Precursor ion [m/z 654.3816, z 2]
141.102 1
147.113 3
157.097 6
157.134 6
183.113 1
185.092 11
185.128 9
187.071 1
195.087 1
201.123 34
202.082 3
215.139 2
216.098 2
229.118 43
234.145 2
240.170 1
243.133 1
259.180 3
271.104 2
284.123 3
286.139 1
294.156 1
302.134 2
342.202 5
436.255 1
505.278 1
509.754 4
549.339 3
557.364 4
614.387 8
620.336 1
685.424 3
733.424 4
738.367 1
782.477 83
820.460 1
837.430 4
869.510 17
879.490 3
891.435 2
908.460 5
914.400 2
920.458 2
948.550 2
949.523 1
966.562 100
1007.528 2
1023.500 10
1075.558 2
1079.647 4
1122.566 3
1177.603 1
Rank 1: DLLPSPAGPILSK (99%)
Mods: none | Mass error: -0.8 ppm | Explained intensity: 78% | Bonds covered: 9 of 12 | Species: Mus musculus | Neutral mass: 1306.749 Da
Ions assigned: 147.113 y1, 157.097 int. PS-CO, 185.092 int. PS, 201.123 a2, 229.118 b2, 234.145 y2, 342.202 b3, 436.255 int. PAGPI, 549.339 int. PAGPIL, 557.364 y5, 614.387 y6, 685.424 y7, 782.477 y8, 869.510 y9, 948.550 y10-H2O, 966.562 y10, 1079.647 y11

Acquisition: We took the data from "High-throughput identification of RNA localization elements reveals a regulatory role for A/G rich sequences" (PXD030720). Organism(s): Mus musculus. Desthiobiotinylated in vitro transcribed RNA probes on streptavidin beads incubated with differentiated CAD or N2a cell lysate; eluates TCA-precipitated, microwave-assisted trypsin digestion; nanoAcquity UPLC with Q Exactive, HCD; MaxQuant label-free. Sample details: material: RNA pull-down eluate from differentiated neuronal cell lysate; extract: desthiobiotinylated RNA affinity purification. For digestion, trypsin was used. The experiment used Q Exactive HF as its mass spectrometer. Fragment m/z values are singly charged equivalents where a charge could be assigned, and as recorded otherwise.